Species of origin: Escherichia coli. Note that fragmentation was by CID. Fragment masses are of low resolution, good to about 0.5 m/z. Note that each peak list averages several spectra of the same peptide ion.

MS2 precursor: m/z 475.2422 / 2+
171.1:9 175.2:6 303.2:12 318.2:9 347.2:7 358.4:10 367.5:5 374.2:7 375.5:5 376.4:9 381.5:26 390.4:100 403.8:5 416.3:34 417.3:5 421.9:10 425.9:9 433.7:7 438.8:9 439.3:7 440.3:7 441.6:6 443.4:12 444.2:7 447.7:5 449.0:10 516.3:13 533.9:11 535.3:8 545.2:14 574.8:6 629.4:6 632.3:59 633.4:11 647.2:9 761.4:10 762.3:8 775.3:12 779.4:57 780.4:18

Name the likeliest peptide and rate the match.
  AVM[+15.9949]SELQR 0.99

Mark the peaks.
175.2: y1+ +R
303.2: y2+ +Q
416.3: y3+ +L
545.2: y4+ +E
632.3: y5+ +S
779.4: y6+ +M[+15.9949]
390.4: y6++
171.1: b2+ +AV
318.2: b3+ +M[+15.9949]
647.2: b6+ +SEL
775.3: b7+ +Q
761.4: y6-H2O+
516.3: b5-H2O+
629.4: b6-H2O+
417.3: y3+ isotope
633.4: y5+ isotope
780.4: y6+ isotope

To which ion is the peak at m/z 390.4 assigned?
It is y6++ at m/z 390.4: the last 6 residues (MSELQR), charge 2+.

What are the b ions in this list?
b2, b3, b6 and b7.

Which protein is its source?
Trk system potassium uptake protein TrkA (trkA, P0AGI8), residues 220 to 227.

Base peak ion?
m/z 390.4 represents y6++, namely the last 6 residues (MSELQR), charge 2+.